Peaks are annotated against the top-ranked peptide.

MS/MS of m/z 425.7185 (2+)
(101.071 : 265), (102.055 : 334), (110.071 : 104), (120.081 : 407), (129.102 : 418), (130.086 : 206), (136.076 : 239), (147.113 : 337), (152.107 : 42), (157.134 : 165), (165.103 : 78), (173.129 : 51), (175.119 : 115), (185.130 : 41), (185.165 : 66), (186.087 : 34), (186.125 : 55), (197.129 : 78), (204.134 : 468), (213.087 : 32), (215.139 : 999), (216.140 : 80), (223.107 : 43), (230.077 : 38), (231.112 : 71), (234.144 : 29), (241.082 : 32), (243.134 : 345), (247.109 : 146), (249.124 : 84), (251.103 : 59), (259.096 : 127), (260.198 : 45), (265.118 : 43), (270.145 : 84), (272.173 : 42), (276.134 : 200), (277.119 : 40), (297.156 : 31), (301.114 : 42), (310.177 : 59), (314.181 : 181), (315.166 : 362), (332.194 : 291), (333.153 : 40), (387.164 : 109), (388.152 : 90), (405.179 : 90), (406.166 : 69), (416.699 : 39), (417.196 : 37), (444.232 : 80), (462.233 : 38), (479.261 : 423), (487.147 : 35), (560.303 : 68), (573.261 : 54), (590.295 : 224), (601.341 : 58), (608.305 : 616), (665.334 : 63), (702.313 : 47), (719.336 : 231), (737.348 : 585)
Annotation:
147.11,y1 +K
204.13,y2 +G
332.19,y3 +Q
479.26,y4 +F
608.31,y5 +E
737.35,y6 +E
243.13,b2 +LE
129.10,y1-H2O
130.09,y1-NH3
186.13,y2-H2O
314.18,y3-H2O
315.17,y3-NH3
462.23,y4-NH3
590.30,y5-H2O
719.34,y6-H2O
215.14,a2
186.09,int(QG)
249.12,int(EF-CO)
276.13,int(FQ)
277.12,int(EF)
333.15,int(FQG)
387.16,int(EFQ-H2O)
405.18,int(EFQ)
101.07,immonium Q
102.06,immonium E
120.08,immonium F
Candidates:
- LEEFQGK [99%]
Chemical formula: C38H59N9O13
Bond coverage: 6 of 6
Taxon: Bombyx mori
Neutral mass: 849.422 Da
Order not shown by the fragments: none

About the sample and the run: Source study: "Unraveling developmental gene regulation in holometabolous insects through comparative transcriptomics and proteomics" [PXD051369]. Taxonomy: Bombyx mori. Recorded for this sample: material: whole animal; time: egg, freshly laid (white); stage: egg. The proteins had been digested by trypsin. The instrument in this experiment was Orbitrap Exploris 480; ions were fragmented by HCD.